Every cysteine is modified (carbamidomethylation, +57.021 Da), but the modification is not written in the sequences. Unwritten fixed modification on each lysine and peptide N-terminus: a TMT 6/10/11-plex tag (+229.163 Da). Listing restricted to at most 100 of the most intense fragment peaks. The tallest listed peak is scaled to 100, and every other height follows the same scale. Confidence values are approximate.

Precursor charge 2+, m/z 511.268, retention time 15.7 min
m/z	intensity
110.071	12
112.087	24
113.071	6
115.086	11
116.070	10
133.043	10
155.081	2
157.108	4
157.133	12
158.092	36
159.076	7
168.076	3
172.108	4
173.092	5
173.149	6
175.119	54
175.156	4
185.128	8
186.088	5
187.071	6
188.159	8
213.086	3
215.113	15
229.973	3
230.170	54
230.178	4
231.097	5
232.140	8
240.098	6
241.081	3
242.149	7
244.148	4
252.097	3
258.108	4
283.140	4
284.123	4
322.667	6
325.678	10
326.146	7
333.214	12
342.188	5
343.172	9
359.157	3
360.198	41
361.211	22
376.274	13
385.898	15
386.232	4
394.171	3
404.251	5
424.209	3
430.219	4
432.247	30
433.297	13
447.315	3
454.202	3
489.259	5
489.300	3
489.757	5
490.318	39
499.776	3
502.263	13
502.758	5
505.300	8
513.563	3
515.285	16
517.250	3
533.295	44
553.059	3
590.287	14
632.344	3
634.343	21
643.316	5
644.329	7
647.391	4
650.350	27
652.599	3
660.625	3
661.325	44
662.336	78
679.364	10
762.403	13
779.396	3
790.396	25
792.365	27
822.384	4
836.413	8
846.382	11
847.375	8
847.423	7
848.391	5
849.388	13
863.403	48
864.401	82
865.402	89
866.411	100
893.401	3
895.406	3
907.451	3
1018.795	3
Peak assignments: y1 +R at 175.119 | y2 +G at 232.140 | y3 +Q at 360.198 | y5 +TE at 590.287 | y6 +A at 661.325 | b1 +M at 361.211 | b2 +A at 432.247 | b3 +T at 533.295 | b4 +E at 662.336 | b5 +Q at 790.396 | b6 +G at 847.423 | y1-H2O at 157.108 | y1-NH3 at 158.092 | y2-NH3 at 215.113 | y3-H2O at 342.188 | y3-NH3 at 343.172 | y6-H2O at 643.316 | b3-H2O at 515.285 | b4-H2O at 644.329 | a1 at 333.214 | a2 at 404.251 | a3 at 505.300 | a4 at 634.343 | a5 at 762.403 | precursor-H2O++ at 502.263 | precursor-NH3++ at 502.758 | int(TEQ) at 359.157 | imm(R-NH3) at 112.087 | whole tag at 230.170
Best match: MATEQGR
Estimated probability: 99%
Modified residues: only the fixed ones | Chemical formula: C38[13C]4H73N12[15N]O14S | Calculated mass: 1020.5225 Da | Matched intensity: 45% | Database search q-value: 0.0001 | Organism: Mus musculus | Neutral mass: 1020.521 Da

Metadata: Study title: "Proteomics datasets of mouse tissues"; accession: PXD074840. Source organism: Mus musculus. Sample conditions: strain: C57BL/6N; sex: male and female mixed in TMT set. enzyme=trypsin. Acquisition details: instrument Orbitrap Exploris 240, fragmentation HCD.